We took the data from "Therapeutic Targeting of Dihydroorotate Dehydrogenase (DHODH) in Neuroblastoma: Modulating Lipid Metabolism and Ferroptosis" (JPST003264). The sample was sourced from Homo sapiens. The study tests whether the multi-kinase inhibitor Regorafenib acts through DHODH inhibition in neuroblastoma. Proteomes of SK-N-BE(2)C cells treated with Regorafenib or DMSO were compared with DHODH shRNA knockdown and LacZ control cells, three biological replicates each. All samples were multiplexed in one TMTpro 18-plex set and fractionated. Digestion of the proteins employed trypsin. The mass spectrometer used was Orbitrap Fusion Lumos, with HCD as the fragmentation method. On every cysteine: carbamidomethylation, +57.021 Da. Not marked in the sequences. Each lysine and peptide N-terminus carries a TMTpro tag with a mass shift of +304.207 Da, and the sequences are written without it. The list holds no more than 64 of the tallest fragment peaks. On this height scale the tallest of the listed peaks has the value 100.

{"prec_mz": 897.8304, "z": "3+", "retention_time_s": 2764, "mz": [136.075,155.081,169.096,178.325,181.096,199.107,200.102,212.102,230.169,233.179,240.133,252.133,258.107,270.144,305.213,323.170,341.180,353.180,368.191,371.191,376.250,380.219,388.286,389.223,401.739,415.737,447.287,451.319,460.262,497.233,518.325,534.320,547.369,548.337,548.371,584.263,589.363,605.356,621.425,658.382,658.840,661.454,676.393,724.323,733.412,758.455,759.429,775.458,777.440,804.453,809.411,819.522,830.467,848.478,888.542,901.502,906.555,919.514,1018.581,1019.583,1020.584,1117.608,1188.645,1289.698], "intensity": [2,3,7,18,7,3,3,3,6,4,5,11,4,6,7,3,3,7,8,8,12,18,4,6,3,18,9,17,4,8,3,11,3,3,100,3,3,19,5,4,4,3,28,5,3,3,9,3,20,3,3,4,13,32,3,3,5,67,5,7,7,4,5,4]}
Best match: AASAATAAPTATPAAQESGTIPK (confident)
Error: -1.6 ppm
Explained intensity: 74%
Protein match: Alkyldihydroxyacetonephosphate synthase, peroxisomal (AGPS, O00116)
Protein's organism: Homo sapiens
Neutral mass: 2690.469 Da
Assigned peaks: 548.371 is y2; 919.514 is b8; 848.478 is b7; 676.393 is b5; 777.440 is b6; 605.356 is b4; 451.319 is y1; 830.467 is b7-H2O; 376.250 is b1; 252.133 is int. APT-H2O; 534.320 is b3; 447.287 is b2; 759.429 is b6-H2O; 497.233 is int. PAAQE; 371.191 is int. PTAT; 368.191 is int. PAAQ; 169.096 is int. AP; 305.213 is cleaved tag; 181.096 is int. PT-H2O; 270.144 is int. APT; 240.133 is int. AAP; 906.555 is y6; 1188.645 is b11; 658.382 is b5-H2O; 258.107 is int. QE; 1289.698 is b12; 1117.608 is b10; 819.522 is y5; 661.454 is y3; 199.107 is int. PT; 901.502 is b8-H2O; 200.102 is int. AQ; 584.263 is int. PAAQES; 888.542 is y6-H2O; 341.180 is int. TAAP